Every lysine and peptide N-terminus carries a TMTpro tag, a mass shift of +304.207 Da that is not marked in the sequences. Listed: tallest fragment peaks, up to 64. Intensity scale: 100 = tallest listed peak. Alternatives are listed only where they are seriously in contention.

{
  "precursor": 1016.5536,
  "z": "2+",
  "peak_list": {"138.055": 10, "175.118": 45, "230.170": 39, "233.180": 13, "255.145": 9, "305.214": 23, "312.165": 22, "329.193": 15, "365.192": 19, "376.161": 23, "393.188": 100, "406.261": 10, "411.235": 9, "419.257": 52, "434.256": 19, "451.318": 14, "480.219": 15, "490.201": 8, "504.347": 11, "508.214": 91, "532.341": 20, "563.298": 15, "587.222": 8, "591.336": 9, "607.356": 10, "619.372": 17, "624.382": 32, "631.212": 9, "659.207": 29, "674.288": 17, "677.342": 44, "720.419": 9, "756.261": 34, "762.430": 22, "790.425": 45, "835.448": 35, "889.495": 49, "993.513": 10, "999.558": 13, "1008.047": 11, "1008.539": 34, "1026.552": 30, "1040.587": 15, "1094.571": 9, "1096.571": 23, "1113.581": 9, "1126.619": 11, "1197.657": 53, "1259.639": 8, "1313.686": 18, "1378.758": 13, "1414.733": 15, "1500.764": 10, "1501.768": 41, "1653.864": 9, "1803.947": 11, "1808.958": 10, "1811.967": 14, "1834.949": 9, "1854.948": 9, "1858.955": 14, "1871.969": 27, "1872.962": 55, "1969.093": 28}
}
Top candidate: NLSTDASTNTVPVVGPR
Estimated confidence: confident, 99%
Modified residues: only the fixed ones | Elemental formula: C80[13C]7H147N23[15N]2O30 | Calculated mass: 2031.0921 Da | Precursor error: +0.3 ppm | Intensity explained: 28% | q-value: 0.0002 | Protein: La-related protein 4B (Larp4b, Q6A0A2) | Residues: 568-584 | Protein's organism: Mus musculus
Identified fragments:
1197.657,y12
419.257,b1
175.118,y1
835.448,b5
624.382,y6
305.214,whole tag
312.165,y3-NH3
532.341,b2
619.372,b3
329.193,y3
1126.619,y11
504.347,a2
1008.047,p-NH3^2+
1500.764,y15
993.513,b7
607.356,y6-NH3
255.145,y2-NH3
720.419,b4
411.235,y4-NH3
1094.571,b8

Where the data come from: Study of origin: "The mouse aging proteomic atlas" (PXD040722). The biological source of the sample is Mus musculus. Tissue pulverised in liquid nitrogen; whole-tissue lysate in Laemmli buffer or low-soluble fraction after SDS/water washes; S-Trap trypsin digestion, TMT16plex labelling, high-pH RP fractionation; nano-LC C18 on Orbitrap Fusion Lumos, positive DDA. Sample conditions: strain: C57BL/6J; genotype: wild type; mixed in run: ages 6, 15, 24 and 30 months. Digestion enzyme: trypsin. Analysis was carried out on Orbitrap Fusion Lumos.